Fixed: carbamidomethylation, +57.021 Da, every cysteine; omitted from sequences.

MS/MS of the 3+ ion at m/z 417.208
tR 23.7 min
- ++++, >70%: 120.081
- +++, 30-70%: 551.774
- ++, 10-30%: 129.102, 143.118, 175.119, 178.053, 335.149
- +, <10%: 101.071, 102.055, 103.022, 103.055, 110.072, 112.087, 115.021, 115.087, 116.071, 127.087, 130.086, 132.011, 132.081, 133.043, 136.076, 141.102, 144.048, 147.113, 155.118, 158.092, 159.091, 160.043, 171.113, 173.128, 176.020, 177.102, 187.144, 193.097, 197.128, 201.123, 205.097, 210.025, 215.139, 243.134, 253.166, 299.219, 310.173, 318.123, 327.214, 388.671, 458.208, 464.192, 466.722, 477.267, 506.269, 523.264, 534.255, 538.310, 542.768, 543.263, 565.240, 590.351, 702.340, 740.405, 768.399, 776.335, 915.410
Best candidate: FGIRPNTECR
Certainty: secure
Chemical formula: C52H84N18O16S | Monoisotopic mass: 1248.6033 Da | Bonds covered: 8 of 9 | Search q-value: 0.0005 | Stretches of unproven order: P5-N6
Interpreted peaks:
y1+: 175.119
y2+: 335.149
y3+: 464.192
y4+: 565.240
y6+: 776.335
y6++: 388.671
y7++: 466.722
y8++: 523.264
y9++: 551.774
b2+: 205.097
y1-NH3+: 158.092
y2-NH3+: 318.123
y7-NH3+: 915.410
y7-NH3++: 458.208
y9-H2O++: 542.768
y9-NH3++: 543.263
a2+: 177.102
internal GI-CO: 143.118
internal GI: 171.113
internal GIR: 327.214
imm. E: 102.055
imm. R-NH3: 112.087
imm. F: 120.081
imm. C(cam): 133.043

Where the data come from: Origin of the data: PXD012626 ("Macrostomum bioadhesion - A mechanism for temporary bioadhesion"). The origin of the sample is Macrostomum lignano. The sample: strain: DV1; material: adhesive footprints. Protein cleavage by trypsin. These are HCD spectra acquired on Q Exactive.